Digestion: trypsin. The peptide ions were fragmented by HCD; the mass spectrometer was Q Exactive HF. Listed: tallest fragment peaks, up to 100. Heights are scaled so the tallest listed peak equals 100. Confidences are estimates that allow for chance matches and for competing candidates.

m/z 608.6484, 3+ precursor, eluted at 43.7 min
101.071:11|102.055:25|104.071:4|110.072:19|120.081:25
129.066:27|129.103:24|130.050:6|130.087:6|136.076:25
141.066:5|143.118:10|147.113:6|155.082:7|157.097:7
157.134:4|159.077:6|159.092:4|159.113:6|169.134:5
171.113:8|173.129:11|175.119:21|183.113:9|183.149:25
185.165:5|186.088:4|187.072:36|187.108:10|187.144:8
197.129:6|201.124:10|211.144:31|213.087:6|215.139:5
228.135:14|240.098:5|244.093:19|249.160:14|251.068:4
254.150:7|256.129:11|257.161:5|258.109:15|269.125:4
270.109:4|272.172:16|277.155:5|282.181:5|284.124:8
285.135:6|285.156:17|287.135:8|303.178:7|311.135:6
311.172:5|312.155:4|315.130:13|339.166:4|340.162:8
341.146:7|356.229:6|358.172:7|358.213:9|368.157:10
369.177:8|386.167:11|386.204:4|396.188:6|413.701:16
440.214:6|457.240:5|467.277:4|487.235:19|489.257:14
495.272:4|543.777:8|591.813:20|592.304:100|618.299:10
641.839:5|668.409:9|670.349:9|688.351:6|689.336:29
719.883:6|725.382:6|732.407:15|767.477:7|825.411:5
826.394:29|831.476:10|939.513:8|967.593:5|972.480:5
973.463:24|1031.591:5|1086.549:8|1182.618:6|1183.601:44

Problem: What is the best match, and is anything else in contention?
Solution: AGEGAVGVPLFHAQ[Deamidated]WGAR [very high]

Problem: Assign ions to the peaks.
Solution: 101.071 [a2] | 102.055 [Imm-E] | 110.072 [Imm-H] | 120.081 [Imm-F] | 129.066 [b2] | 129.103 [int VG-CO] | 143.118 [int AV-CO] | 157.097 [int VG] | 159.077 [int GE-CO] | 159.092 [Imm-W] | 169.134 [int VP-CO] | 171.113 [int AV] | 175.119 [y1] | 183.149 [int PL-CO] | 187.072 [int GE] | 197.129 [int VP] | 211.144 [int PL] | 228.135 [int GAV] | 240.098 [b3-H2O] | 244.093 [int GEG] | 254.150 [int GVP] | 258.109 [b3] | 285.135 [int FH] | 285.156 [int GAVG] | 287.135 [a4] | 303.178 [y3] | 315.130 [b4] | 358.172 [a5] | 358.213 [int PLF] | 368.157 [b5-H2O] | 386.167 [b5] | 413.701 [y7²⁺] | 487.235 [y8²⁺] | 489.257 [y4] | 495.272 [int PLFH] | 543.777 [y9²⁺] | 592.304 [y10²⁺] | 618.299 [y5] | 641.839 [y11²⁺] | 670.349 [y12²⁺] | 689.336 [y6] | 719.883 [y13²⁺] | 825.411 [b17²⁺] | 826.394 [y7] | 973.463 [y8] | 1086.549 [y9] | 1183.601 [y10]